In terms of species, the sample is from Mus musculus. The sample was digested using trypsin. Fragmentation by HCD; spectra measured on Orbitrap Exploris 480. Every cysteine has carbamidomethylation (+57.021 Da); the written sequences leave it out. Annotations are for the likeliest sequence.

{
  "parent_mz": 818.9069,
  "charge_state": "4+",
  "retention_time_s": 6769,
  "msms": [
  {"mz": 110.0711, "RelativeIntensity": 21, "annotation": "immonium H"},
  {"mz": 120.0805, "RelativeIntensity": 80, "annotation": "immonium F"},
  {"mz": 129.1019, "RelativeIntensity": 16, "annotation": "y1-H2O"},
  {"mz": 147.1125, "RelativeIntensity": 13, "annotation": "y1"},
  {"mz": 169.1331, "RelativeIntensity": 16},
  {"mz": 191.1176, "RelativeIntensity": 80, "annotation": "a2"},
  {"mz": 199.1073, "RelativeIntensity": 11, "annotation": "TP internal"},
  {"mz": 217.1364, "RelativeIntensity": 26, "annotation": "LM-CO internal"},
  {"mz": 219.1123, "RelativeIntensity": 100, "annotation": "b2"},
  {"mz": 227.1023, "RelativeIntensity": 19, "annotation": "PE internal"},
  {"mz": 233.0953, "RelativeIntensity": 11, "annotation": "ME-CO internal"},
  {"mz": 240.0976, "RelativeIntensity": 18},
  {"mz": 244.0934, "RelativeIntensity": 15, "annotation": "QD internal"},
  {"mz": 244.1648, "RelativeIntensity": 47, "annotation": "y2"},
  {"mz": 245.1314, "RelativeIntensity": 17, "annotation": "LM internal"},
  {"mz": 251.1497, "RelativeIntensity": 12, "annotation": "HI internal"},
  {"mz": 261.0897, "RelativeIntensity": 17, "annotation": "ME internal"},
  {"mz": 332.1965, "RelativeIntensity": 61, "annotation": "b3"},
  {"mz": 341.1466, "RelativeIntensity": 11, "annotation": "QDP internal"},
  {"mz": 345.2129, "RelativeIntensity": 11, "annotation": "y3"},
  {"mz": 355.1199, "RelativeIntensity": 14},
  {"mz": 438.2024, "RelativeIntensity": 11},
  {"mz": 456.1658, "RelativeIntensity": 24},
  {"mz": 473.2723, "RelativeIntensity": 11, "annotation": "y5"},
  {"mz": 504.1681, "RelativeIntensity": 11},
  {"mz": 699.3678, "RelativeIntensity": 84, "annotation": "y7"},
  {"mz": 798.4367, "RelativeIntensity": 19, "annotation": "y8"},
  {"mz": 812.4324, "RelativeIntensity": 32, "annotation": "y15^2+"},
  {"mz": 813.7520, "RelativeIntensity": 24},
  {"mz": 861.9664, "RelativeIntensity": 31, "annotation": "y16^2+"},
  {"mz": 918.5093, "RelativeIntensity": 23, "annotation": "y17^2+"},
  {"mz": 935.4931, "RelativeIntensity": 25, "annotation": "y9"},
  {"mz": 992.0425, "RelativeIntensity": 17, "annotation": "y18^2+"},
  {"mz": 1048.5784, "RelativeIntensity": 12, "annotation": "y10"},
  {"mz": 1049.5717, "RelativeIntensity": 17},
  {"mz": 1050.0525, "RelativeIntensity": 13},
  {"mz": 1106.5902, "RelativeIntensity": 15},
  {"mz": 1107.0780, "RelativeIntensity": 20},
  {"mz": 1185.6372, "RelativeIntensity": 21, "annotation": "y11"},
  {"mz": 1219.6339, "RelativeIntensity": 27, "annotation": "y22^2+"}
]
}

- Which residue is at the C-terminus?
  Lysine, symbol K.

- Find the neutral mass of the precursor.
  Computed: 3271.598 Da. Method: (m/z − 1.00728) × 4.

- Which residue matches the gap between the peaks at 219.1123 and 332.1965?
  A gap of 113.0842 fits leucine or isoleucine (L/I), residue mass 113.0841.

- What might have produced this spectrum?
  #1 AFLMEQDPENDFLVTSHIHLHVPEGATPK [near certain]

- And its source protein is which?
  Lon protease homolog, mitochondrial (Lonp1, Q8CGK3), residues 812 to 840.

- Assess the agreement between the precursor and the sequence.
  Calculated m/z: 818.9066; error: +0.4 ppm.